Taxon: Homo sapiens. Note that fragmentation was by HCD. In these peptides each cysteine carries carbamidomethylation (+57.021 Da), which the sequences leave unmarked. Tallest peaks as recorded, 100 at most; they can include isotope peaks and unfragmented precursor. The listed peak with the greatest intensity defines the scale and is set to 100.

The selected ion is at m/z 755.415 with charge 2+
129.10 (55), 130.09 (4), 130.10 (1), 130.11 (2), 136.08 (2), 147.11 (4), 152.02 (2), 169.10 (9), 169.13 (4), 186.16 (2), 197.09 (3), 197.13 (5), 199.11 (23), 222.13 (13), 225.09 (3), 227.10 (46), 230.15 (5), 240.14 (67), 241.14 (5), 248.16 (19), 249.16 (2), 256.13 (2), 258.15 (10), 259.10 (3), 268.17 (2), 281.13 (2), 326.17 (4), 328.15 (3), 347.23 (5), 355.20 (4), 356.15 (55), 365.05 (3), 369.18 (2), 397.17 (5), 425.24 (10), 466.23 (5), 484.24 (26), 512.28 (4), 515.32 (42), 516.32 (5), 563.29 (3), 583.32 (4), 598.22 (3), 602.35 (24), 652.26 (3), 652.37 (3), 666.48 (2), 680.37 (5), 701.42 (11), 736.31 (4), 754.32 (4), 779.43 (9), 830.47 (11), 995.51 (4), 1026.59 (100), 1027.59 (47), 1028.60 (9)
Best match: PEEKPVEVSPAVTK
Probability: 99%
Also possible: n/a
Modified residues: none | Chemical formula: C67H112N16O23 | Share of listed intensity explained: 90% | Backbone bonds with an ion: 10 of 13 | Species: Homo sapiens | Neutral mass: 1508.815 Da
Peak assignments: 147.11 (y1); 248.16 (y2); 347.23 (y3); 515.32 (y5); 602.35 (y6); 701.42 (y7); 830.47 (y8); 1026.59 (y10); 227.10 (b2); 356.15 (b3); 484.24 (b4); 680.37 (b6); 995.51 (b9); 129.10 (y1-H2O); 130.09 (y1-NH3); 230.15 (y2-H2O); 466.23 (b4-H2O); 563.29 (b5-H2O); 199.11 (a2); 328.15 (a3); 652.37 (a6); 169.10 (internal PA); 169.13 (internal PV-CO); 197.13 (internal PV); 240.14 (internal EK-H2O); 256.13 (internal SPA); 258.15 (internal EK); 259.10 (internal EE); 268.17 (internal PAV); 326.17 (internal PVE); 355.20 (internal EKP); 425.24 (internal PVEV); 512.28 (internal PVEVS); 130.11 (y1-H2O iso1); 241.14 (internal EK-H2O iso1); 516.32 (y5 iso1); 1027.59 (y10 iso1); 1028.60 (y10 iso2)